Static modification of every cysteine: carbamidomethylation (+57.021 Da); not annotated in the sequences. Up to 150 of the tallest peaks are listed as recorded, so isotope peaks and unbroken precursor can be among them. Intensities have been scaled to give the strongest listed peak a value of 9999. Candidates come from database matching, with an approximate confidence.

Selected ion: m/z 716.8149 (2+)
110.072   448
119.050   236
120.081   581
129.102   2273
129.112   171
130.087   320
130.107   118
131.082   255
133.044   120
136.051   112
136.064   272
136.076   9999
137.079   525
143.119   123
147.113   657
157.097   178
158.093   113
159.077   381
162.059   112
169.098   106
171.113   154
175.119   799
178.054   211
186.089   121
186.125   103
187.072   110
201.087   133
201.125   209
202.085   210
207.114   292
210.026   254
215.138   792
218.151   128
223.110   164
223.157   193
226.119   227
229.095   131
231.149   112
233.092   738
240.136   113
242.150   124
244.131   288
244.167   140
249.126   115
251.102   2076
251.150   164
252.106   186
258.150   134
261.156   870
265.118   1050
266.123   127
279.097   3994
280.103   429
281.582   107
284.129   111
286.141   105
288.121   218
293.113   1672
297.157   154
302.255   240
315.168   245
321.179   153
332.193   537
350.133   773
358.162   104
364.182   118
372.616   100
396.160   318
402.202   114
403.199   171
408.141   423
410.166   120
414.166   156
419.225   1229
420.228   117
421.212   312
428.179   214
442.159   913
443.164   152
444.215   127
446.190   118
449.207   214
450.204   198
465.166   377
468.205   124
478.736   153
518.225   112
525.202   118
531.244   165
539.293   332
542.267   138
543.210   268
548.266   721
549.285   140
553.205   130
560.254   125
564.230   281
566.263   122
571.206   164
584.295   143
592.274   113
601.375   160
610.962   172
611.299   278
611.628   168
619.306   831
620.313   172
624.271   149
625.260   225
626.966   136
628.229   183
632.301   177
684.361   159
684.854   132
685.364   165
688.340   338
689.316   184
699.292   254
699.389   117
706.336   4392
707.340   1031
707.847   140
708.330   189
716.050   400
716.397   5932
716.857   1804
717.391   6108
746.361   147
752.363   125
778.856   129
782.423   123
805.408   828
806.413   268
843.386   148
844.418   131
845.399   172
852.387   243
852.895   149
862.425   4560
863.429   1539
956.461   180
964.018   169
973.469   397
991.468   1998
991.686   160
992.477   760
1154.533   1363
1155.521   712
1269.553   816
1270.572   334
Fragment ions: {"147.113": "y1 +K", "261.156": "y2 +N", "332.193": "y3 +A", "419.225": "y4 +S", "548.266": "y5 +E", "619.306": "y6 +A", "706.336": "y7 +S", "805.408": "y8 +V", "862.425": "y9 +G", "991.468": "y10 +E", "1154.533": "y11 +Y", "1269.553": "y12 +D", "279.097": "b2 +YD", "442.159": "b3 +Y", "571.206": "b4 +E", "628.229": "b5 +G", "129.102": "y1-H2O", "130.087": "y1-NH3", "244.131": "y2-NH3", "315.168": "y3-NH3", "402.202": "y4-NH3", "531.244": "y5-NH3", "689.316": "y7-NH3", "844.418": "y9-H2O", "845.399": "y9-NH3", "251.102": "a2", "414.166": "a3", "543.210": "a4", "131.082": "int. SA-CO", "157.097": "int. GV", "158.093": "int. AN-CO", "159.077": "int. SA", "186.089": "int. AN", "187.072": "int. EG", "201.087": "int. AE", "265.118": "int. YE-CO", "286.141": "int. EGV", "288.121": "int. SAE", "293.113": "int. YE", "350.133": "int. YEG", "408.141": "int. DYE", "136.076": "immonium Y", "130.107": "y1-H2O iso1", "137.079": "immonium Y iso1", "252.106": "a2 iso1", "266.123": "int. YE-CO iso1", "280.103": "b2 iso1", "420.228": "y4 iso1", "443.164": "b3 iso1", "620.313": "y6 iso1", "707.340": "y7 iso1", "806.413": "y8 iso1", "863.429": "y9 iso1", "992.477": "y10 iso1"}
Leading candidate: YDYEGVSAESANK (0.99)
Modifications: none
Mass error: -0.1 ppm
Bonds covered: 12 of 12
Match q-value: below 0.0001
Organism: Ectocarpus siliculosus
Precursor neutral mass: 1431.615 Da

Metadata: organism=Ectocarpus siliculosus. Conditions of this sample: strain: Ec32; material: histones from isolated nuclei; extract: acid-extracted histones, SDS-PAGE gel band, protease digest. Peptides were produced with trypsin as the protease. Spectra were acquired by HCD fragmentation; the instrument was Q Exactive HF-X.